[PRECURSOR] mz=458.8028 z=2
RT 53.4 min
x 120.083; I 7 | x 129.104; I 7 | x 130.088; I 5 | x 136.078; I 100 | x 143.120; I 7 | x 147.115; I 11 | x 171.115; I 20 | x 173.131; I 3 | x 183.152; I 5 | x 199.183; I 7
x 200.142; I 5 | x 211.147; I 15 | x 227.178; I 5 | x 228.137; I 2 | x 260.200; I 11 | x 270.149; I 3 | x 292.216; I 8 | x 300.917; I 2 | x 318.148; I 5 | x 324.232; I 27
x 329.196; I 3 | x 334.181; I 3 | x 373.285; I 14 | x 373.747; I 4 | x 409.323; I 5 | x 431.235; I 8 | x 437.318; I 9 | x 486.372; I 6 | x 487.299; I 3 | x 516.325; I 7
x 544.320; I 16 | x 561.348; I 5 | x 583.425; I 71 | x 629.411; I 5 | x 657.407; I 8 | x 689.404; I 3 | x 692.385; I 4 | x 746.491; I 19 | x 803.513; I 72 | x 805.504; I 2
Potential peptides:
  IGYPLLLK (0.99)
Monoisotopic mass: 915.5793 Da; Precursor error: +12.8 ppm; Bonds covered: 7 of 7; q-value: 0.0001; Neutral mass: 915.591 Da; Order taken from the database: none
Fragment annotation:
y1	147.12
y2	260.20
y3	373.29
y4	486.37
y5	583.43
y5 2+	292.22
y6	746.49
y6 2+	373.75
y7	803.51
b2	171.12
b3	334.18
b4	431.24
b5	544.32
b6	657.41
y1-H2O	129.10
y1-NH3	130.09
a2	143.12
a5	516.33
a6	629.41
int. PL-CO	183.15
int. LL-CO	199.18
int. PL	211.15
int. LL	227.18
int. GYP	318.15
int. PLL	324.23
int. PLLL	437.32
int. YPLL	487.30
Imm-Y	136.08

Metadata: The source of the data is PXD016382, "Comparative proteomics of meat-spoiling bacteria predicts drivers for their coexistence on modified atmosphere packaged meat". Experimental condition: material: bacterial cells; medium: meat simulation medium; time: exponential growth phase. Proteins were subjected to digestion with trypsin. Setup: Q Exactive HF-X, HCD.